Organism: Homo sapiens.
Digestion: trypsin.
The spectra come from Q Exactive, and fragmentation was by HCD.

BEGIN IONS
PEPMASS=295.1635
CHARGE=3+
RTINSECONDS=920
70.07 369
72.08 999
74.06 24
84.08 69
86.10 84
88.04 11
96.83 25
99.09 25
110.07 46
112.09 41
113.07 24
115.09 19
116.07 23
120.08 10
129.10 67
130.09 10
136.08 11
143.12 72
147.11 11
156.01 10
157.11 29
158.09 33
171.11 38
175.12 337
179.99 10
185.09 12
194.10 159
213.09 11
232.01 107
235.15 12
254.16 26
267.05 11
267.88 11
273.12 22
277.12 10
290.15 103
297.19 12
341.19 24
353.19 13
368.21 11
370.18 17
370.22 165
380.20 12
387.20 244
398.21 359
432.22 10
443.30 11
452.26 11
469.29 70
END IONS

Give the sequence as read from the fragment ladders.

The precursor's neutral mass is 882.469 Da, given m/z 295.1635 and charge 3+.

Starting from water plus a proton (19.018), the y series reads from the C-terminus:
y1 175.12: +156.10 = R
y2 290.15: +115.03 = D
y3 387.20: +97.05 = P
The gap from the last y ion to the whole peptide (MH+) is 496.28, which corresponds to an unresolved gap

b ladder as read from the N-terminus, with a proton (1.007) as the base:
b2 254.16: +253.15 = a gap, perhaps P + R
b3 341.19: +87.03 = S
b4 398.21: +57.02 = G

Joining the ladders at b 398.21 and y 387.20: 99.07 = V

The steps fix [253.15 Da]SGVPDR, where a mass stands for residues that they leave open.

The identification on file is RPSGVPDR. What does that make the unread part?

RP accounts for the 253.15 gap (calc. 253.154).
Calculated mass 882.467 Da; observed 882.469 Da.

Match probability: 99%
Peak annotations:
immonium V: 72.08
immonium P: 70.07
b4: 398.21
y1: 175.12
y3: 387.20
a4: 370.22
y3^2: 194.10
y2: 290.15
immonium R-NH3: 112.09
y1-NH3: 158.09
y1-H2O: 157.11
b2: 254.16
b3: 341.19
y2-NH3: 273.12
y3-NH3: 370.18
int. PS: 185.09
b4-H2O: 380.20
immonium D: 88.04
int. PD: 213.09